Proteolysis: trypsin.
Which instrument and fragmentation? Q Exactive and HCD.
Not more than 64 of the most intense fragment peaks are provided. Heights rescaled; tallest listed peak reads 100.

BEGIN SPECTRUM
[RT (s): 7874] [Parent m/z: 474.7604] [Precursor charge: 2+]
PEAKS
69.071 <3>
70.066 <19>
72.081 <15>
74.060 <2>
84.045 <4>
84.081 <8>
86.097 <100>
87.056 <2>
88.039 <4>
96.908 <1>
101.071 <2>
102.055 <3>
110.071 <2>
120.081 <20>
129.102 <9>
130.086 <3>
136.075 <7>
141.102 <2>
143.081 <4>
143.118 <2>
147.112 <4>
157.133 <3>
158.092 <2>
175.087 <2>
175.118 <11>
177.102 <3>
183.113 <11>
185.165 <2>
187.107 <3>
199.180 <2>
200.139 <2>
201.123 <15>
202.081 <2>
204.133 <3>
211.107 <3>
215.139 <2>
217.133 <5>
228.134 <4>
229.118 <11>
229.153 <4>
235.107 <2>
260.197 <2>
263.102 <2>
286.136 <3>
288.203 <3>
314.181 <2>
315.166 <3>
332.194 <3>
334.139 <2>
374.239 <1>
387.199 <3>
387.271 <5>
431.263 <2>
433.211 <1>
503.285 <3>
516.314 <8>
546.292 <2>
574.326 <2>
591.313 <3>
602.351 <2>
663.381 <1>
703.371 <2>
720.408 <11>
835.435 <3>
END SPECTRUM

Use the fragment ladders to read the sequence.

With a charge of 2+, the precursor at m/z 474.7604 amounts to 947.506 Da as a neutral molecule.

y ions: C-terminus first, starting mass water plus a proton (19.018):
y1 175.118: +156.100 = R
y2 288.203: +113.085 = L/I
y3 387.271: +99.068 = V
y4 516.314: +129.043 = E
y5 663.381: +147.067 = F
y6 720.408: +57.027 = G
y7 835.435: +115.027 = D
How far from the last y ion to MH+? 113.08 = L/I

In the b series, reading runs from the N-terminus and begins at a proton (1.007):
b2 229.118: +228.111 = tentatively D + L/I, or E + V, or M + P, order unknown
b3 286.136: +57.018 = G
b4 433.211: +147.075 = F

The assignment is LDGFEVLR, and calculation gives its mass as 947.508 Da. The ladders do not distinguish L from I.

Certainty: confident
Annotated peaks:
* 86.097 = imm. L/I
* 120.081 = imm. F
* 72.081 = imm. V
* 201.123 = a2
* 175.118 = y1
* 720.408 = y6
* 229.118 = b2
* 516.314 = y4
* 387.271 = y3
* 88.039 = imm. D
* 84.045 = imm. E-H2O
* 288.203 = y2
* 835.435 = y7
* 211.107 = b2-H2O
* 332.194 = y5^2
* 286.136 = b3
* 102.055 = imm. E
* 703.371 = y6-NH3
* 158.092 = y1-NH3
* 334.139 = GFE internal
* 663.381 = y5
* 433.211 = b4